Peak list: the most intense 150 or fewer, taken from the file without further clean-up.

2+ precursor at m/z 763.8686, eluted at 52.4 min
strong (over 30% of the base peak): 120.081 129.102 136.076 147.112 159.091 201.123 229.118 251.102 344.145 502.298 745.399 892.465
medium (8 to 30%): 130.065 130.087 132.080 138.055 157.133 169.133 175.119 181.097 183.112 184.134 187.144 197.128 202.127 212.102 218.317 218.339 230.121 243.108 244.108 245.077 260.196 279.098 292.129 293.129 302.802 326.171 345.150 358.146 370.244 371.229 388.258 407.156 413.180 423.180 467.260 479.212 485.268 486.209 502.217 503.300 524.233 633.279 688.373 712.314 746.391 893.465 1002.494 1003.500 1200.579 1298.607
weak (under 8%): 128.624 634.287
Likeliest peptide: VEDYQFGWNQLK, probability 99%
Mods: none
Formula: C71H99N17O21
Calculated monoisotopic mass: 1525.7201 Da
Precursor mass error: +1.6 ppm
Matched intensity: 75%
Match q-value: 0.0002
Observed mass: 1525.723 Da
Specificity: one end was not made by the enzyme
Peaks accounted for: imm. F = 120.081, y1-18 = 129.102, y1-17 = 130.087, imm. Y = 136.076, y1 = 147.112, imm. W = 159.091, a2 = 201.123, a2 13C = 202.127, b2 = 229.118, b2 13C = 230.121, internal NQ = 243.108, internal GW = 244.108, internal ED = 245.077, internal DY-28 = 251.102, y2 = 260.196, internal DY = 279.098, internal YQ = 292.129, b3 = 344.145, b3 13C = 345.150, y3-18 = 370.244, y3-17 = 371.229, y3 = 388.258, internal DYQ = 407.156, y4-17 = 485.268, internal GWNQ = 486.209, y4 = 502.298, y4 13C = 503.300, y5 = 688.373, y6 = 745.399, y7 = 892.465, y7 13C = 893.465, y8-17 = 1003.500, y10 = 1298.607

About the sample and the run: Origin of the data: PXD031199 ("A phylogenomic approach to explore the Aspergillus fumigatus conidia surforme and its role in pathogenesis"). Conditions of this sample: material: conidial surface peptides (trypsin shaving); medium: potato dextrose agar. Protein cleavage by trypsin. MS used: Q Exactive HF.